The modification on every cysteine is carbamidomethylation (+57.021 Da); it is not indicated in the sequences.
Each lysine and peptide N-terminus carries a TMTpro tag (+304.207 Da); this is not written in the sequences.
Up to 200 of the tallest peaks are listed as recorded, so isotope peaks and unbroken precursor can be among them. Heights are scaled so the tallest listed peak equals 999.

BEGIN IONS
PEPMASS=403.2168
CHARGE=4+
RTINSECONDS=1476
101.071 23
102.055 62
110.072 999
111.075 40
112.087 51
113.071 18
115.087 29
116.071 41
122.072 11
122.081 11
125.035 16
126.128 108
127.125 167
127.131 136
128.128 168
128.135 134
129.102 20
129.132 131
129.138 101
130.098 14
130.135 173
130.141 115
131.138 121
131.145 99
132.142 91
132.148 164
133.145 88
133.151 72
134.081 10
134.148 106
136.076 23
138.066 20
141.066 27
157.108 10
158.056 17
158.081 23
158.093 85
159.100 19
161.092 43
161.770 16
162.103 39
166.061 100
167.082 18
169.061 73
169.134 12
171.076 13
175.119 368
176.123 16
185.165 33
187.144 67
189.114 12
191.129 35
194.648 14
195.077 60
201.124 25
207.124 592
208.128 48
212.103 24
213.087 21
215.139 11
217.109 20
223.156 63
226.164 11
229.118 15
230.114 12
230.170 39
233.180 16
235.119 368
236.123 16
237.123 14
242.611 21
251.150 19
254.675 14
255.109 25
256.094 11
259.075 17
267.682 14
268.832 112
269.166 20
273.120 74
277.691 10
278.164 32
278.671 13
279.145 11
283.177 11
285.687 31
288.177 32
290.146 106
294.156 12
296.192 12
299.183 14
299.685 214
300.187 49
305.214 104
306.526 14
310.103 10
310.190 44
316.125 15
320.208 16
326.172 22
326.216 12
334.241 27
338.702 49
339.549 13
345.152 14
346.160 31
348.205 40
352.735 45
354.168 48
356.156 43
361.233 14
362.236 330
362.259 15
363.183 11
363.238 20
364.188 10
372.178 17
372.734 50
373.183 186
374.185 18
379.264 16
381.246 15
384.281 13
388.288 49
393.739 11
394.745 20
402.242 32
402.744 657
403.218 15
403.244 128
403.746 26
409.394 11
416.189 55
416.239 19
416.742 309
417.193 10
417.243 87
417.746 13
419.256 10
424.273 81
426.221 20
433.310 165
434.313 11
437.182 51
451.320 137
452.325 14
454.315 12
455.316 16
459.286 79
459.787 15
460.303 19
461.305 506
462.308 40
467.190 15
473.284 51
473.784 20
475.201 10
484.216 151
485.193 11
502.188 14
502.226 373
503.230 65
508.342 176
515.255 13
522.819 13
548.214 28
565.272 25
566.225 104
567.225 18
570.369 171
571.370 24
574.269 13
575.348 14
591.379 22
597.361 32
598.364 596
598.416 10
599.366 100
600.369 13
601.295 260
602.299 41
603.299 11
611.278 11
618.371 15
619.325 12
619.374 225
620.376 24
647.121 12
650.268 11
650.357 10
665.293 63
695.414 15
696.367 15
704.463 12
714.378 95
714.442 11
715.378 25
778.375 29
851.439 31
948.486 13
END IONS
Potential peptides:
1. GVHPHIVEM(ox)DR, almost certain
Modifications: oxidation on M9; Error: +0.9 ppm; Intensity explained: 69%; Backbone bonds with an ion: 10 of 10
Fragment ions:
immonium H 110.072
b3 598.364
int HP-CO 207.124
b2 461.305
y4-CH4SO 502.226
int HP 235.119
y1 175.119
b1 362.236
b5^2 416.742
y5-CH4SO 601.295
b3^2 299.685
y3-CH4SO 373.183
reporter 130.135
a3 570.369
reporter 128.128
reporter 127.125
a2 433.310
reporter 132.148
reporter 127.131
reporter 128.135
reporter 129.132
reporter 131.138
reporter 130.141
reporter 126.128
y2 290.146
reporter 134.148
intact tag 305.214
y4 566.225
reporter 129.138
b3 iso1 599.366
reporter 131.145
y6-CH4SO 714.378
reporter 132.142
reporter 133.145
b5^2 iso1 417.243
y1-NH3 158.093
y2-NH3 273.120
reporter 133.151
y4-CH4SO iso1 503.230
y5 665.293
int HI-CO 223.156
immonium E 102.055
immonium R-NH3 112.087
y3 437.182
b6^2 473.284
b3^2 iso1 300.187
int HP-CO iso1 208.128
y5-CH4SO iso1 602.299
int PHI 348.205
b2 iso1 462.308
immonium H iso1 111.075
b5^3 278.164
y7-CH4SO 851.439
y6 778.375
y4-H2O 548.214
a1 334.241
y6-CH4SO iso1 715.378
int VE-CO 201.124
a3 iso1 571.370
b1 iso1 363.238
b6^2 iso1 473.784
int HI 251.150
y4 iso1 567.225
y3-CH4SO iso1 374.185
int HPH 372.178
y1 iso1 176.123
int HP iso1 236.123
b4 695.414
int VE 229.118
precursor^4 403.218
b7^2 522.819
b3 iso2 600.369
y8-CH4SO 948.486
b5^2 iso2 417.746
y5-CH4SO iso2 603.299
a2 iso1 434.313
y1-H2O 157.108

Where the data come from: Sample origin: Homo sapiens. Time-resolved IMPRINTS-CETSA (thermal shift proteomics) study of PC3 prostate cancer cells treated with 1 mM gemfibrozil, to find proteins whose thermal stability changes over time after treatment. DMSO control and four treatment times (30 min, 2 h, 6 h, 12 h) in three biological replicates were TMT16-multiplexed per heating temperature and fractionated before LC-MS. Recorded for this sample: strain: PC3; fraction: 5. Protease for the digest: trypsin. How were the spectra acquired? On Q Exactive, using HCD.